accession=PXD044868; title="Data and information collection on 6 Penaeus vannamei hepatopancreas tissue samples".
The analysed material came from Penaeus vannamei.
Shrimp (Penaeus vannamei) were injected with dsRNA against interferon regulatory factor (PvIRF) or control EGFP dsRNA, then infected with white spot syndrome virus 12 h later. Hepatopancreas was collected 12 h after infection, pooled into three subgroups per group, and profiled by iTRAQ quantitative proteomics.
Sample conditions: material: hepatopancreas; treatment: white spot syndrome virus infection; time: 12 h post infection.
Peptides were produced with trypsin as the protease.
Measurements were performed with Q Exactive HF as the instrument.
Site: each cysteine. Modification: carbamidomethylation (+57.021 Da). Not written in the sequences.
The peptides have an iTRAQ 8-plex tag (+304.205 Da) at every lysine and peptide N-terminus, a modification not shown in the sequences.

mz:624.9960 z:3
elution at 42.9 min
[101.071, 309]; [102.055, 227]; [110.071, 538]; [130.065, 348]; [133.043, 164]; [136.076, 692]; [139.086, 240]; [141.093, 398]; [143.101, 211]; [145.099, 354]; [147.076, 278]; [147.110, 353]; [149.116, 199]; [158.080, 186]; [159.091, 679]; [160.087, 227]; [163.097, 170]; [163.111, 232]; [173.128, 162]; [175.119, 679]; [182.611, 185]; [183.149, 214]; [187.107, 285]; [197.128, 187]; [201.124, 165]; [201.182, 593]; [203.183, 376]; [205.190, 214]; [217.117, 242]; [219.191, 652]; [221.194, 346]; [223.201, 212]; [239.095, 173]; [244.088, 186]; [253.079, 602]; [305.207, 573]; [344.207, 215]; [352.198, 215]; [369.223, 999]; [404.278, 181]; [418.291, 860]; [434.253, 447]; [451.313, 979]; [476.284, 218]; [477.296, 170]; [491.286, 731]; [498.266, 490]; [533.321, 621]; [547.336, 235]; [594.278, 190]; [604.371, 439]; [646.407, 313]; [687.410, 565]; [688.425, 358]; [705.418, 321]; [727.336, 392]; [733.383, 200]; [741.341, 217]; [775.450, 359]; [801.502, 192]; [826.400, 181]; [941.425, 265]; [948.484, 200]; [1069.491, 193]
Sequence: WITVQDVNDEPPR (99%)
Modified residues: only the fixed ones
Chemical formula: C76[13C]7H129N22[15N]O26
Mass error: -1.2 ppm
Share of listed intensity explained: 30%
Backbone bonds with an ion: 10 of 12
Protein match: Neural-cadherin (C7M84_013360, A0A3R7PEK9)
Protein positions: 929-941
Cleavage: one end was not made by the enzyme
Order not fixed by the main ion series: N8-D9
Fragment ions: 175.12 [y1], 369.22 [y3], 498.27 [y4], 727.34 [y6], 826.40 [y7], 941.43 [y8], 1069.49 [y9], 491.29 [b1], 604.37 [b2], 705.42 [b3], 352.20 [y3-NH3], 687.41 [b3-H2O], 101.07 [immonium Q], 102.06 [immonium E], 159.09 [immonium W]